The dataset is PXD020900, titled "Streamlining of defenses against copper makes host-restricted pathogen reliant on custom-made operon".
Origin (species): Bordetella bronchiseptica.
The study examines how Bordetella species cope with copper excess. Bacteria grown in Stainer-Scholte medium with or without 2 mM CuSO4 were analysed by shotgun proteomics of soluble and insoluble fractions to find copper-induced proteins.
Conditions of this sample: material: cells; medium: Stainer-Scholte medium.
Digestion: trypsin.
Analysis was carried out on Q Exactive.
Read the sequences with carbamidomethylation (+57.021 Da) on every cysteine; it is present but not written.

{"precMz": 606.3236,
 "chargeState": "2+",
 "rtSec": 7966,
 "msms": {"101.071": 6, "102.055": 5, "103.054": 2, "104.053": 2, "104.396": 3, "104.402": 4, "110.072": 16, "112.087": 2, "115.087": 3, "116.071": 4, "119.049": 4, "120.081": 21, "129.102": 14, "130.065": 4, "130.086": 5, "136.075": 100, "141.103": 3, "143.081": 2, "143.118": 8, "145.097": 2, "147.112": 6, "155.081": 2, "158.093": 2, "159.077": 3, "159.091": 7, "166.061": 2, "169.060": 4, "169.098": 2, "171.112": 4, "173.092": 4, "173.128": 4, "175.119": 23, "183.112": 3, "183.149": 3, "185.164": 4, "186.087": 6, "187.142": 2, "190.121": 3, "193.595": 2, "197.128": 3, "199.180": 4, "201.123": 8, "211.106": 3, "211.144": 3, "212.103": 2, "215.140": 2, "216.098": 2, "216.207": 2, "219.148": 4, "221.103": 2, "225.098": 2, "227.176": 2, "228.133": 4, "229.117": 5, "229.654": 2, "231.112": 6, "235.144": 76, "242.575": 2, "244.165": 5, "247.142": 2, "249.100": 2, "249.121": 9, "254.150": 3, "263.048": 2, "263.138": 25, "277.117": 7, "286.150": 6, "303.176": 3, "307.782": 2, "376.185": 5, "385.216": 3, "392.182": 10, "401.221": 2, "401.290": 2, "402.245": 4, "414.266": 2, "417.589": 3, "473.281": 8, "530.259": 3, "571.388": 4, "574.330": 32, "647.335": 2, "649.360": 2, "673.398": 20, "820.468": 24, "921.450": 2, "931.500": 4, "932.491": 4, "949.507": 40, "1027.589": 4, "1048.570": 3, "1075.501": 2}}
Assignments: 175.119 y1+ +R, 303.176 y2+ +Q, 402.245 y3+ +V, 473.281 y4+ +A, 574.330 y5+ +T, 673.398 y6+ +V, 820.468 y7+ +F, 949.507 y8+ +E, 1048.570 y9+ +V, 263.138 b2+ +YV, 392.182 b3+ +E, 158.093 y1-NH3+, 286.150 y2-NH3+, 385.216 y3-NH3+, 931.500 y8-H2O+, 235.144 a2+, 143.118 int(AV-CO), 145.097 int(TA-CO), 155.081 int(TA-H2O), 171.112 int(AV), 173.092 int(TA), 173.128 int(VT-CO), 183.112 int(VT-H2O), 201.123 int(VT), 211.106 int(VE-H2O), 219.148 int(FV-CO), 228.133 int(VQ), 229.117 int(VE), 247.142 int(FV), 249.121 int(EF-CO), 277.117 int(EF), 376.185 int(VEF), 101.071 imm(Q), 102.055 imm(E), 112.087 imm(R-NH3), 120.081 imm(F), 136.075 imm(Y)
Putative IDs:
- YVEFVTAVQR (high, 99%)
Calculated monoisotopic mass: 1210.6346 Da | Mass error: -1.6 ppm | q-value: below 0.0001 | Source protein: Protein-methionine-sulfoxide reductase catalytic subunit MsrP (msrP, A0A0H3LSH6) | Species: Bordetella bronchiseptica | Neutral mass: 1210.633 Da | Residues the ladder does not order: none